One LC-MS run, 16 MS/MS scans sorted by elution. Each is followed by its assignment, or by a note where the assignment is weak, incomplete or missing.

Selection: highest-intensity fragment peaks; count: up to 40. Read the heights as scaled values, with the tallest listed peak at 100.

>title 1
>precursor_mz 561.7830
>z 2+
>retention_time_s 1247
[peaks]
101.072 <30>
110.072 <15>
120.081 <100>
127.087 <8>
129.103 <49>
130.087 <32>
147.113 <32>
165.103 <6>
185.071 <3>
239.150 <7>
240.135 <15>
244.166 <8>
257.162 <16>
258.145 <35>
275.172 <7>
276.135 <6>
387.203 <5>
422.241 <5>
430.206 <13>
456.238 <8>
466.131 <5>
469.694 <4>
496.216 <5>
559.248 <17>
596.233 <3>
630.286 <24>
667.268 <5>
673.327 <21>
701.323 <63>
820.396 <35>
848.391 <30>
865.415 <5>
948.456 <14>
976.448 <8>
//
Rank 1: [Carbamidomethyl]-RTDEAAFQK
Confidence: uncertain, 55%
Close rivals: RTD[Carbamidomethyl]EAAFQK - outside chance, 20%
Ion assignments under the best match:
mz,ion
101.07,imm Q
120.08,imm F
129.10,y1-H2O
130.09,y1-NH3
147.11,y1
257.16,y2-H2O
258.15,y2-NH3
275.17,y2
276.14,int. FQ
422.24,y3
430.21,b3
559.25,b4
630.29,b5
673.33,a6
701.32,b6
820.40,a7
848.39,b7
948.46,a8
976.45,b8

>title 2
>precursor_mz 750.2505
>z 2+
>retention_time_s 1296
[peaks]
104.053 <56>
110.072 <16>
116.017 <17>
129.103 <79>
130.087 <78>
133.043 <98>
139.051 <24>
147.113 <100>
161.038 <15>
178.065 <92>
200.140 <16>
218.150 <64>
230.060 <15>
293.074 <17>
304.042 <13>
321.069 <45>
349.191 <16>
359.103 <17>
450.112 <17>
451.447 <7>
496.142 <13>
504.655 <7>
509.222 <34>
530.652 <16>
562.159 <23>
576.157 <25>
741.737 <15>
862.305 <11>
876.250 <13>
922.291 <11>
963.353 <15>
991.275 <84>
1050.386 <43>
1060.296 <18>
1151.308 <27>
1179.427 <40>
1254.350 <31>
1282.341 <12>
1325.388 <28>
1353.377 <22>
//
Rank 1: C[Carbamidomethyl]C[Carbamidomethyl]ESTSEDC[Carbamidomethyl]MAK with a sodium ion in place of a proton (+21.982 Da) (unlocalised)
Confidence: probable, 90%
Ion assignments:
mz,ion
104.05,imm M
129.10,y1-H2O
130.09,y1-NH3
133.04,a1
147.11,y1
200.14,y2-H2O
218.15,y2
293.07,a2
321.07,b2
349.19,y3
450.11,b3
509.22,y4
741.74,prec-NH3++
862.31,y7
876.25,b7
963.35,y8
991.28,b8
1050.39,y9
1151.31,b9
1179.43,y10
1254.35,a10
1282.34,b10
1325.39,a11
1353.38,b11

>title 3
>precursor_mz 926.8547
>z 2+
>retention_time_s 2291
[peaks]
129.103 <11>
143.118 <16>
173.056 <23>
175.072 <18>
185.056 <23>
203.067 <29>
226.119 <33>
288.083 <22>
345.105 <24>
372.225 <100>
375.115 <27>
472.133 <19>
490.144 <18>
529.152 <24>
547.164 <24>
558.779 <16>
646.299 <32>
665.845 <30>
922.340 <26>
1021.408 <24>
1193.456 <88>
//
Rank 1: DSDGDGIGDVC[Carbamidomethyl]DN[Deamidated]C[Carbamidomethyl]PQK
Confidence: favoured, 65%
Ion assignments:
mz,ion
129.10,y1-H2O
173.06,int. DG
175.07,a2
185.06,b2-H2O
203.07,b2
226.12,int. PQ
288.08,int. DGD
345.11,int. DGDG
372.23,y3
375.12,b4
472.13,b5-H2O
490.14,b5
529.15,b6-H2O
547.16,b6
922.34,y7
1021.41,y8
1193.46,y10

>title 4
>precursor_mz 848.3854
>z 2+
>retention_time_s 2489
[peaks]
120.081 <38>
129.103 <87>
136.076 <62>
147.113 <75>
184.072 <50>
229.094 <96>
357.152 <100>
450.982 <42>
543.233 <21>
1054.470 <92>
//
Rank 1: [Carbamidomethyl]-GNQWVGYEDQESVK
Confidence: uncertain, 40%
Ion assignments:
mz,ion
129.10,y1-H2O
136.08,imm Y
147.11,y1
229.09,b2
357.15,b3
543.23,b4
1054.47,y9

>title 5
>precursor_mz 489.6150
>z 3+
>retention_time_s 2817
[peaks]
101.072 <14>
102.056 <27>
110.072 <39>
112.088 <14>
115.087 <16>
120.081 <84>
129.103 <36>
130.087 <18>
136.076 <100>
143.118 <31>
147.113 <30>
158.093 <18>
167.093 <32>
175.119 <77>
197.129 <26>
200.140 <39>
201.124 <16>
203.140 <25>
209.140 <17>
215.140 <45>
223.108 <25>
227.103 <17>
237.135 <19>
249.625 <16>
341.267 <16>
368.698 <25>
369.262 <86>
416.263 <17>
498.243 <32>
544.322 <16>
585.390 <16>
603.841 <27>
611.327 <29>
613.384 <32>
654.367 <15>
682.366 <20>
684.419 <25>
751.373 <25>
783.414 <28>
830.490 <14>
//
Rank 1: RLVPFATALH[Carbamidomethyl]ER
Confidence: favoured, 65%
Close rivals: RLVPFATALHE[Carbamidomethyl]R - outside chance, 10%
Ion assignments under the best match:
mz,ion
102.06,imm E
110.07,imm H
112.09,imm R-NH3
120.08,imm F
158.09,y1-NH3
175.12,y1
197.13,int. VP
249.63,y3++
341.27,a3
369.26,b3
498.24,y3
585.39,a5
611.33,y4
613.38,b5
682.37,y5
684.42,b6
783.41,y6

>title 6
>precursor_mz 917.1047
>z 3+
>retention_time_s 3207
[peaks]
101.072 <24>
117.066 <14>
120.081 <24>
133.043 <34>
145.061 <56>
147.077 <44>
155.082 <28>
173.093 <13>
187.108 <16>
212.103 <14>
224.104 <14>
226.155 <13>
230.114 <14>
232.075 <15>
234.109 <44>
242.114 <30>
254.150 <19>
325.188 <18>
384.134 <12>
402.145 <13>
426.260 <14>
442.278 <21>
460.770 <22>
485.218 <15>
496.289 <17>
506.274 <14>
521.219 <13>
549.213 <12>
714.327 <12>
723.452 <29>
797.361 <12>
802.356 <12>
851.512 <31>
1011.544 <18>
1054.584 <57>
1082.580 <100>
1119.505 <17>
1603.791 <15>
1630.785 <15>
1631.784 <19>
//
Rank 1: VSVRPLAQC[Carbamidomethyl]APGSC[Carbamidomethyl]FPGVAC[Carbamidomethyl]TQTASGA
Confidence: probable, 90%
Share of listed intensity explained: 86% | Bonds covered: 9 of 26 | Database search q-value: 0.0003
Ion assignments:
mz,ion
101.07,imm Q
117.07,int. GS-CO
120.08,imm F
133.04,imm C(cam)
145.06,int. GS
147.08,y2
155.08,int. PG
173.09,int. TA
187.11,b2
212.10,int. TQ-H2O
224.10,int. PGS-H2O
230.11,int. TQ
232.08,int. C[Carbamidomethyl]A
234.11,y3
242.11,int. PGS
254.15,int. PGV
325.19,int. PGVA
402.15,int. PGSC[Carbamidomethyl]
426.26,b8++
442.28,b4
485.22,int. PGVAC[Carbamidomethyl]
506.27,b9++
549.21,int. PGSC[Carbamidomethyl]F
723.45,b7
851.51,b8
1011.54,b9
1054.58,a10
1082.58,b10
1119.51,y12
1630.79,b15
1631.78,b15 M+1

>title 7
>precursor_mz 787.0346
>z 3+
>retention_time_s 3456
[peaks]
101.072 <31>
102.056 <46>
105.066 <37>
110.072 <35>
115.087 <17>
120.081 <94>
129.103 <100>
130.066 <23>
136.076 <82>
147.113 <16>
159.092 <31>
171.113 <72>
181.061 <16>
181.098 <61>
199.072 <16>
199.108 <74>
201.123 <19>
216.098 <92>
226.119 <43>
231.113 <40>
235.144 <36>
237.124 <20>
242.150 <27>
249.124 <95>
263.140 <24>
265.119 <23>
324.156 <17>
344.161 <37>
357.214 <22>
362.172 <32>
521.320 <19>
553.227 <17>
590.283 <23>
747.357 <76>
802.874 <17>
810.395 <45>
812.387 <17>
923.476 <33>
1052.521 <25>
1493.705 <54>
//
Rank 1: EFPTYVEPTNEEIC[Carbamidomethyl]EAFRK
Confidence: probable, 90%
Share of listed intensity explained: 50% | Bonds covered: 6 of 18 | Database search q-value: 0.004
Ion assignments:
mz,ion
102.06,a1
120.08,imm F
129.10,y1-H2O
136.08,imm Y
147.11,y1
249.12,a2
344.16,int. PTY-H2O
362.17,int. PTY
521.32,y4
590.28,int. PTYVE
747.36,y12++
802.87,y13-H2O++
810.40,y6
923.48,y7
1052.52,y8
1493.71,y12

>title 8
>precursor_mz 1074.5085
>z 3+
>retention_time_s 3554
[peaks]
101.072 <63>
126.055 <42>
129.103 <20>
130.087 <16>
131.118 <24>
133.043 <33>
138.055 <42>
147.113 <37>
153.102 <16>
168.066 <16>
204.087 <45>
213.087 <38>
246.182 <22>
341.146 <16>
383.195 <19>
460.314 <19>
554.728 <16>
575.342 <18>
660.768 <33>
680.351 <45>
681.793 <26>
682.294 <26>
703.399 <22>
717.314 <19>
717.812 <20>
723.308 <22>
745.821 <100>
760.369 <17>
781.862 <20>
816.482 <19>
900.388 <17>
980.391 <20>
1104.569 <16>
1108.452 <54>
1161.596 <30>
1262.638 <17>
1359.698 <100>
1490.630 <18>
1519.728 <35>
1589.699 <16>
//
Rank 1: [Carbamidomethyl]-APDAGGC[Carbamidomethyl]VHADPDLGVLC[Carbamidomethyl]PTGC[Carbamidomethyl]QLQDTLVK
Confidence: uncertain, 50%
Close rivals: APD[Carbamidomethyl]AGGC[Carbamidomethyl]VHADPDLGVLC[Carbamidomethyl]PTGC[Carbamidomethyl]QLQDTLVK - outside chance, 10%
Ion assignments under the best match:
mz,ion
101.07,a1
129.10,y1-H2O
130.09,y1-NH3
133.04,imm C(cam)
147.11,y1
213.09,int. PD
246.18,y2
341.15,b3
383.20,int. PDLG
460.31,y4
554.73,b11++
575.34,y5
660.77,b13++
680.35,y12++
703.40,y6
717.31,b14++
717.81,b14++ M+1
745.82,b15++
760.37,y13++
816.48,y7
1104.57,y9
1108.45,b11
1161.60,y10
1262.64,y11
1359.70,y12
1490.63,b15
1519.73,y13
1589.70,b16

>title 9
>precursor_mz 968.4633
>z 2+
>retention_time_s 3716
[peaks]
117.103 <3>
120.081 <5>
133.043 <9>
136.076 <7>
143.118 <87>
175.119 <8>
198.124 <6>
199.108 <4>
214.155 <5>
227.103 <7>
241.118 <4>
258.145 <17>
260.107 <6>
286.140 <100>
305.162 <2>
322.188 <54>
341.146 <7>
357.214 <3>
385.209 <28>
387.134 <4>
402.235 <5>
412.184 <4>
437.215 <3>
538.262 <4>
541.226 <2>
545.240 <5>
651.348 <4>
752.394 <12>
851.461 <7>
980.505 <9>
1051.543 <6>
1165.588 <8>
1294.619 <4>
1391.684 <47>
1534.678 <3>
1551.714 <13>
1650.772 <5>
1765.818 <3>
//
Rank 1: [Carbamidomethyl]-IDVC[Carbamidomethyl]PENAEVTLTDFR
Confidence: probable, 85%
Share of listed intensity explained: 94% | Bonds covered: 15 of 15 | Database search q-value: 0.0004
Ion assignments:
mz,ion
120.08,imm F
133.04,imm C(cam)
143.12,a1
175.12,y1
199.11,int. PE-CO
227.10,int. PE
258.15,a2
260.11,int. VC[Carbamidomethyl]
286.14,b2
305.16,y2-NH3
322.19,y2
341.15,int. PEN
357.21,a3
385.21,b3
387.13,int. C[Carbamidomethyl]PE
412.18,int. PENA
437.22,y3
538.26,y4
541.23,int. PENAE
545.24,b4
651.35,y5
752.39,y6
851.46,y7
980.51,y8
1051.54,y9
1165.59,y10
1294.62,y11
1391.68,y12
1534.68,y13-NH3
1551.71,y13
1650.77,y14
1765.82,y15

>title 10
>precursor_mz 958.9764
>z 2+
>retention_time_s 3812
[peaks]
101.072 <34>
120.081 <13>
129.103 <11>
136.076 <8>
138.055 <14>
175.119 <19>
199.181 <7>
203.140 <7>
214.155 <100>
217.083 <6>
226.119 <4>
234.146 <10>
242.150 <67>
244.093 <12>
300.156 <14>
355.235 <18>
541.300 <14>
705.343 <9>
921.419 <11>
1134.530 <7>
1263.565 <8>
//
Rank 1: [Carbamidomethyl]-ALLADIENVSENELDSK
Confidence: favoured, 70%
Ion assignments:
mz,ion
101.07,a1
129.10,y1-H2O
214.16,a2
217.08,int. SE
234.15,y2
242.15,b2
244.09,int. EN
300.16,int. LAD
355.24,b3
541.30,b5
705.34,y6
921.42,y8
1134.53,y10
1263.57,y11

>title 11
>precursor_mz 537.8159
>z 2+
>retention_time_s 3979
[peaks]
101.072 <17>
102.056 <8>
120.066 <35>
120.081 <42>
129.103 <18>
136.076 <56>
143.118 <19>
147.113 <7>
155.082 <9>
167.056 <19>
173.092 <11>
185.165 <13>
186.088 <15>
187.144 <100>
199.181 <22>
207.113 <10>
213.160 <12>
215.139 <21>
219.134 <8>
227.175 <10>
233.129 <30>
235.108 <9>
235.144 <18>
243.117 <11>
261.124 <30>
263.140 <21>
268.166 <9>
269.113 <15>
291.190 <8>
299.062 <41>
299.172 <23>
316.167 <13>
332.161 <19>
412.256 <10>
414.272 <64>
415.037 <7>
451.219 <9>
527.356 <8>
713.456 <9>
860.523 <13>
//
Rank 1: LLGQLVPYAT
Confidence: favoured, 80%
Ion assignments:
mz,ion
101.07,imm Q
102.06,y1-H2O
120.07,y1
136.08,imm Y
173.09,y2-H2O
199.18,a2
227.18,b2
412.26,b4
451.22,y4

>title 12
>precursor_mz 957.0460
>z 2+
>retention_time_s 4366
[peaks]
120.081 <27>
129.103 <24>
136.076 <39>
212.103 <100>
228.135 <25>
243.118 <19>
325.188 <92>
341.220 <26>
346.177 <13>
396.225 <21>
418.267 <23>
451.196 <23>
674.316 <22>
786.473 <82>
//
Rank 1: PNLAYDIVQLPTGLTGIK
Confidence: probable, 90%
Share of listed intensity explained: 85% | Bonds covered: 6 of 17 | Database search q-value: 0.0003
Ion assignments:
mz,ion
129.10,y1-H2O
136.08,imm Y
212.10,b2
228.14,int. NL
325.19,b3
341.22,int. IVQ
396.23,b4
418.27,y4
674.32,b6
786.47,y8

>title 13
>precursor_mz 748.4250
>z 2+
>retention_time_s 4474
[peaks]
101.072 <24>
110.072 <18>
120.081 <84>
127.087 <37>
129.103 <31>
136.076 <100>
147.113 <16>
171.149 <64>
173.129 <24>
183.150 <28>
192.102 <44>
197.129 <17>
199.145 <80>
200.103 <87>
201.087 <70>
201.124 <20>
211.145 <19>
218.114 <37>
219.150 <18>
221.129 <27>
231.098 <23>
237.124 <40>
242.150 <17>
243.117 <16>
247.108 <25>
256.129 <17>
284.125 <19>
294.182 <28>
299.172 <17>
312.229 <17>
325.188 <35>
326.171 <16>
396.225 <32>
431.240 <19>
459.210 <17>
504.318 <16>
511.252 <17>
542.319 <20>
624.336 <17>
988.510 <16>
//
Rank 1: VVITEIDPINALQA
Confidence: favoured, 80%
Ion assignments:
mz,ion
101.07,imm Q
171.15,a2
199.15,b2
200.10,y2-H2O
201.09,y2-NH3
218.11,y2
299.17,int. INA
312.23,b3
325.19,int. PIN
326.17,int. IDP
396.23,int. PINA
459.21,int. TEID
542.32,b5

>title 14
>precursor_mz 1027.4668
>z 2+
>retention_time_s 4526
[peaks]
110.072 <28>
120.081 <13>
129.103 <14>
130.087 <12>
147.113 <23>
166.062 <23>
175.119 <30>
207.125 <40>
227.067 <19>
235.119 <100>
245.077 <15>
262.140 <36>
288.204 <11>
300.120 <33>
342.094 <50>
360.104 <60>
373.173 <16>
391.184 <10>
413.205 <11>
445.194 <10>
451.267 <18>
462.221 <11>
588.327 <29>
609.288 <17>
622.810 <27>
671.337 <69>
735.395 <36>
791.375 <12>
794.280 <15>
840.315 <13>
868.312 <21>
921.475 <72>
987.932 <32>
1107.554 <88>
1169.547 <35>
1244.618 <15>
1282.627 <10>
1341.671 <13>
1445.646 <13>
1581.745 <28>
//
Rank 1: EDDLPSDLPALAADFAEDK, carrying a sodium ion in place of a proton (+21.982 Da) at an undetermined site
Confidence: probable, 90%
Ion assignments:
mz,ion
120.08,imm F
129.10,y1-H2O
130.09,y1-NH3
147.11,y1
227.07,b2-H2O
245.08,b2
262.14,y2
342.09,b3-H2O
360.10,b3
373.17,y3-H2O
391.18,y3
413.21,int. DLPS
445.19,y4-NH3
462.22,y4
609.29,y5
791.38,y15++
794.28,b7
1445.65,b14
1581.75,y15

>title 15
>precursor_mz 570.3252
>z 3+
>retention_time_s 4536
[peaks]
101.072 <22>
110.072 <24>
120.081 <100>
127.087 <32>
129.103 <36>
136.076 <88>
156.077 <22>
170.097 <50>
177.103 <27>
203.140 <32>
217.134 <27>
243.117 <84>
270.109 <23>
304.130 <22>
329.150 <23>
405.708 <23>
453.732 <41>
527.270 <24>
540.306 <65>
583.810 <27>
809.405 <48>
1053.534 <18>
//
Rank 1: RHFVPGDPFLLQALV
Confidence: probable, 90%
Share of listed intensity explained: 46% | Bonds covered: 5 of 14 | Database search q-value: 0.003
Ion assignments:
mz,ion
101.07,imm Q
110.07,imm H
120.08,imm F
270.11,int. PGD
453.73,b8++
527.27,b9++
540.31,b4
583.81,b10++
809.41,b7
1053.53,b9

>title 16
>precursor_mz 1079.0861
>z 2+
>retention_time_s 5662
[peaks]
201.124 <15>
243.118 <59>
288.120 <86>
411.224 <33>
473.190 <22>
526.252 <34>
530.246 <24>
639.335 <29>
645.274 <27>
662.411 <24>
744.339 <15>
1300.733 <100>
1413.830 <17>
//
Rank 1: TADLEDVLPLAEDITTILSK
Confidence: probable, 90%
Share of listed intensity explained: 88% | Bonds covered: 6 of 19 | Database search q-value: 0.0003
Ion assignments:
mz,ion
201.12,int. LS
288.12,b3
411.22,int. PLAE
473.19,int. DLED
526.25,int. PLAED
530.25,b5
639.34,int. PLAEDI
645.27,b6
662.41,y6
744.34,b7
1300.73,y12
1413.83,y13

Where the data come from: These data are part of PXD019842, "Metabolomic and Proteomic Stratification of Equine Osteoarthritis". Source species: Equus caballus. Sample details: material: synovial fluid; extract: ProteoMiner depleted. The protein sample was treated with trypsin for digestion. Instrument: Q Exactive.